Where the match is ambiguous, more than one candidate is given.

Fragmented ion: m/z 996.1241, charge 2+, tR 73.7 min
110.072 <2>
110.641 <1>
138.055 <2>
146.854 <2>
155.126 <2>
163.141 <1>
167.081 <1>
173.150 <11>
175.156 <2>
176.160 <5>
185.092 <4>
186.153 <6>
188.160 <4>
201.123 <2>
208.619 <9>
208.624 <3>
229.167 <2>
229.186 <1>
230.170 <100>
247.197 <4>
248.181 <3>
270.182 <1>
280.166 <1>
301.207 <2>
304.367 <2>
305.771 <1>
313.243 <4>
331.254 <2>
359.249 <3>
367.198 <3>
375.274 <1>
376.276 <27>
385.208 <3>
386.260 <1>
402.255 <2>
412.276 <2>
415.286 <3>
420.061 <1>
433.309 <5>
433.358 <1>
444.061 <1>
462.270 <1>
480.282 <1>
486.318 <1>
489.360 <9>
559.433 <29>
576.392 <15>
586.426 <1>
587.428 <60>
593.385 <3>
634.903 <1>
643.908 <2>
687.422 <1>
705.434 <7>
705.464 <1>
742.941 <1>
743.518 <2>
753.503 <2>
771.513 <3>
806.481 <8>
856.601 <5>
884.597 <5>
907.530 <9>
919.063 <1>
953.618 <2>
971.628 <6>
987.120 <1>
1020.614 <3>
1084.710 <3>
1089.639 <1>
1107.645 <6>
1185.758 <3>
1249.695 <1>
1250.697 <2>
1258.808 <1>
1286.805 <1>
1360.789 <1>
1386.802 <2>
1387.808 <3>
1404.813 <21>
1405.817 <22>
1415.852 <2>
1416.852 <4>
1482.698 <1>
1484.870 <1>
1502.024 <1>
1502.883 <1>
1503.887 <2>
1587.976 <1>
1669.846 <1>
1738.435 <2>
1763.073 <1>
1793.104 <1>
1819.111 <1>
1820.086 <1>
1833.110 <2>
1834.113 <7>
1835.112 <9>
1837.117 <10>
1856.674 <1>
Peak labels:
intact tag	230.17
b1+	587.43
a1+	559.43
y1+	376.28
y11+ 13C	1405.82
y11+	1404.81
y3+	576.39
y2+	489.36
y6+	907.53
y5+	806.48
y4+	705.43
y8+	1107.65
b5+	971.63
a4+	856.60
b4+	884.60
internal PS	185.09
b9+ 13C	1416.85
b6+	1084.71
b3+	771.51
y7+	1020.61
b7++	593.39
y1-NH3+	359.25
internal PSIS	385.21
y11-H2O+ 13C	1387.81
b7+	1185.76
internal SI	201.12
b9+	1415.85
b3-H2O+	753.50
b5-H2O+	953.62
y11-H2O+	1386.80
b10+ 13C	1503.89
b8++	643.91
a3+	743.52
b10+	1502.88
b10-H2O++	742.94
b10-H2O+	1484.87
a8+	1258.81
b8+	1286.81
prec-H2O++	987.12
y4-H2O+	687.42
internal PS-H2O	167.08
y8-H2O+	1089.64
b8-H2O++	634.90
Peptide: [TMT6plex]-K[TMT6plex]PSISITTESLK[TMT6plex]
Assignment confidence: 99%
Modified residues: a TMT 6/10/11-plex tag on the N-terminus, a TMT 6/10/11-plex tag on K1 and a TMT 6/10/11-plex tag on K12; Calculated monoisotopic mass: 1990.2283 Da; Mass error: +2.7 ppm; Bond coverage: 10 of 11; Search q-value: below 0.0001; Protein's organism: Homo sapiens; Neutral mass: 1990.234 Da; Residues the ladder does not order: P2-S3

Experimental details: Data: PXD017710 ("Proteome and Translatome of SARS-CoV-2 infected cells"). The sample is from Homo sapiens. Proteins were digested with trypsin. Fragmentation: HCD; instrument: Q Exactive HF.